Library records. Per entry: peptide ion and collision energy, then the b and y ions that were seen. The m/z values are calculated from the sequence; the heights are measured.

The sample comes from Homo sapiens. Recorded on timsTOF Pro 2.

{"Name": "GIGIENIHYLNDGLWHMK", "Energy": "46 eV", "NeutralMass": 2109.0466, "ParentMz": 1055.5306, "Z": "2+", "peak_list": [[415.21,96.0,"y3"],[584.30,65.3,"b6"],[601.29,86.7,"y4"],[697.39,64.0,"b7"],[834.45,100.0,"b8"],[1000.47,52.0,"y8"],[1113.55,93.3,"y9"],[1276.61,41.3,"y10"],[1695.85,12.0,"b15"]]}

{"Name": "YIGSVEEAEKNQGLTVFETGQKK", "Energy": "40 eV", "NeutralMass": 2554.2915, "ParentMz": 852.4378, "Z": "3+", "peak_list": [[275.21,88.1,"y2"],[277.15,80.4,"b2"],[334.18,72.6,"b3"],[421.21,66.1,"b4"],[460.29,51.8,"y4"],[520.28,33.9,"b5"],[561.34,45.8,"y5"],[649.32,8.9,"b6"],[674.82,66.7,"b12^2"],[690.38,47.0,"y6"],[703.33,73.8,"b13^2"],[759.88,70.2,"b14^2"],[778.36,42.3,"b7"],[789.44,52.4,"y14^2"],[837.45,75.0,"y7"],[853.96,81.0,"y15^2"],[936.51,53.0,"y8"],[954.00,82.1,"y17^2"],[1018.52,36.9,"y18^2"],[1037.56,29.2,"y9"],[1068.05,64.9,"y19^2"],[1111.57,41.7,"y20^2"],[1140.08,100.0,"y21^2"],[1141.05,100.0,"b21^2"],[1207.67,47.0,"y11"],[1348.64,13.1,"b12"]]}

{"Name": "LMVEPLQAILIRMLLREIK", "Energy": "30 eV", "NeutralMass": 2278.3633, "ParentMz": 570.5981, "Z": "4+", "peak_list": [[245.13,61.1,"b2"],[260.20,56.2,"y2"],[344.20,60.0,"b3"],[473.24,49.7,"b4"],[570.30,56.7,"b5"],[642.91,81.6,"y10^2"],[683.38,63.2,"b6"],[699.45,54.6,"y11^2"],[734.97,75.7,"y12^2"],[799.00,57.9,"y13^2"],[855.54,13.5,"y14^2"],[904.07,100.0,"y15^2"],[968.59,51.4,"y16^2"]]}

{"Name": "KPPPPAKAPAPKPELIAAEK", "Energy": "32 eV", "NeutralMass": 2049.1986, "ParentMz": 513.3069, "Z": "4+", "peak_list": [[226.15,65.3,"b2"],[276.16,43.0,"y2"],[323.21,39.9,"b3"],[394.24,100.0,"b8^2"],[418.23,35.7,"y4"],[420.26,60.1,"b4"],[435.75,52.8,"y8^2"],[442.77,79.3,"b9^2"],[499.80,67.9,"y9^2"],[517.31,44.6,"b5"],[531.31,40.4,"y5"],[548.32,68.4,"y10^2"],[588.35,76.7,"b6"],[644.40,52.8,"y6"],[667.89,58.0,"y13^2"],[716.45,39.4,"b7"],[767.45,56.0,"y15^2"],[773.44,11.9,"y7"],[815.98,73.0,"y16^2"],[852.51,39.4,"b17^2"],[864.51,68.9,"y17^2"],[870.49,71.0,"y8"],[955.57,21.2,"b10"],[1095.64,44.0,"y10"],[1263.73,23.8,"y12"],[1334.77,27.5,"y13"],[1462.86,21.8,"y14"]]}

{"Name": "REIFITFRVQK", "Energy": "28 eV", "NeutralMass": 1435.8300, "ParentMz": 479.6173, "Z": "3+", "peak_list": [[286.15,26.7,"b2"],[389.73,35.3,"y6^2"],[399.24,28.1,"b3"],[530.34,29.7,"y4"],[532.31,34.0,"b8^2"],[546.30,100.0,"b4"],[581.84,39.6,"b9^2"],[645.87,22.4,"b10^2"],[659.39,21.1,"b5"],[677.41,25.1,"y5"],[760.44,28.1,"b6"],[778.46,51.8,"y6"],[891.54,44.9,"y7"]]}

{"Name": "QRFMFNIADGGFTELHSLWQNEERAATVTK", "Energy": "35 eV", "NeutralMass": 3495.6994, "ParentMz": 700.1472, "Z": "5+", "peak_list": [[432.24,53.4,"b3"],[469.24,20.4,"b7^2"],[563.28,45.6,"b4"],[710.34,100.0,"b5"],[746.45,35.4,"y7"],[773.40,18.9,"y13^2"],[816.92,67.0,"y14^2"],[824.39,76.2,"b6"],[875.49,35.4,"y8"],[885.45,72.8,"y15^2"],[937.47,35.9,"b7"],[1006.51,53.4,"y17^2"],[1057.04,60.7,"y18^2"],[1123.54,44.7,"b9"],[1187.59,15.5,"y21^2"],[1280.62,50.0,"y23^2"]]}

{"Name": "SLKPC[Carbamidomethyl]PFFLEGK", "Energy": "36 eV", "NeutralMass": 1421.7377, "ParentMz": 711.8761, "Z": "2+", "peak_list": [[333.18,60.7,"y3"],[446.26,36.9,"y4"],[586.30,47.0,"b5"],[740.40,35.7,"y6"],[830.42,48.2,"b7"],[837.45,61.3,"y7"],[977.49,35.1,"b8"],[997.48,20.8,"y8"],[1090.58,23.8,"b9"],[1094.53,100.0,"y9"],[1222.63,56.5,"y10"]]}